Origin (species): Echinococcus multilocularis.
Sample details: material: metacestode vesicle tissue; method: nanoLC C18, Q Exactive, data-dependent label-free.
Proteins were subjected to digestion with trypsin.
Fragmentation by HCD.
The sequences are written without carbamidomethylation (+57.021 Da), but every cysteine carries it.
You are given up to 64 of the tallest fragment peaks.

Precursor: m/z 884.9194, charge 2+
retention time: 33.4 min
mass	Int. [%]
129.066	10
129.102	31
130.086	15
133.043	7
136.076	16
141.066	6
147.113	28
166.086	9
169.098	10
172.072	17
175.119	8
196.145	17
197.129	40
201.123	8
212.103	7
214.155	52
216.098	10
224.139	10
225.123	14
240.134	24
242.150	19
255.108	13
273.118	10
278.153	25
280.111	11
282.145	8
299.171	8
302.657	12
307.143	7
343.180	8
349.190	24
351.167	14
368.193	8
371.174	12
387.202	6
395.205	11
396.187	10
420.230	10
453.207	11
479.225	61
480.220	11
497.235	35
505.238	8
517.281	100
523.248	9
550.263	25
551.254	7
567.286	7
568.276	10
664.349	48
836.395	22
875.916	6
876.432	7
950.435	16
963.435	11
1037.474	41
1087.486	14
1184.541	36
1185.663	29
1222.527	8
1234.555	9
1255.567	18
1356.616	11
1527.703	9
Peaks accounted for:
ion	m/z
y1 +K	147.113
y2 +M	278.153
y3 +A	349.190
y4 +A	420.230
y5 +P	517.281
y6 +F	664.349
y8 +GD	836.395
y9 +N	950.435
y10 +S	1037.474
y11 +F	1184.541
y12 +A	1255.567
y13 +T	1356.616
y15 +GN	1527.703
b2 +QL	242.150
b3 +G	299.171
y1-H2O	129.102
y1-NH3	130.086
b2-H2O	224.139
b2-NH3	225.123
b3-NH3	282.145
b4-H2O	395.205
b4-NH3	396.187
b5-NH3	497.235
b6-H2O	567.286
b6-NH3	568.276
b11-H2O	1087.486
b12-H2O	1234.555
a2	214.155
parent-H2O^2+	875.916
int PA	169.098
int GN	172.072
int NT	216.098
int PAA	240.134
int GNT-H2O	255.108
int GNT	273.118
int PAAM	371.174
int FPAA	387.202
Best hit: QLGNTAFSNGDFPAAMK
Probability correct: 99%
Molecular formula: C77H117N21O25S
Theoretical neutral mass: 1767.8250 Da
Explained intensity: 67%
Cleavages seen: 14 of 16
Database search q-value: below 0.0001
Protein: Stress-induced-phosphoprotein 1 (EmuJ_000264900, A0A087W2F4)
Organism: Echinococcus multilocularis
Order not fixed by the main ion series: Q1-L2, G10-D11